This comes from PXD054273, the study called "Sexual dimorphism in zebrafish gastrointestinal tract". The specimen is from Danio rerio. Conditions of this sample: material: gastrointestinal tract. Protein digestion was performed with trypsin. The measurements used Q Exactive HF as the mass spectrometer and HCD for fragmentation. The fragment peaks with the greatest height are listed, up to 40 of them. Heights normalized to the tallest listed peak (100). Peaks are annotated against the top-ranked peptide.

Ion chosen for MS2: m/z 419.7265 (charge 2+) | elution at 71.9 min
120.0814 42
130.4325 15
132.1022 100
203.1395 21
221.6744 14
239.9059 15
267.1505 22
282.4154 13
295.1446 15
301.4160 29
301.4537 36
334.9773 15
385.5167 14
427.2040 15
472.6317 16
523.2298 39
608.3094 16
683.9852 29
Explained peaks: 132.1022: y1 | 203.1395: y2 | 295.1446: b2 | 523.2298: b4 | 267.1505: a2 | 120.0814: imm(F)
Call: FFNNLAL
Estimated probability: 95%
Mods: none
Intensity explained: 51%
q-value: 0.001
Precursor neutral mass: 837.438 Da
Specificity: one end was not made by the enzyme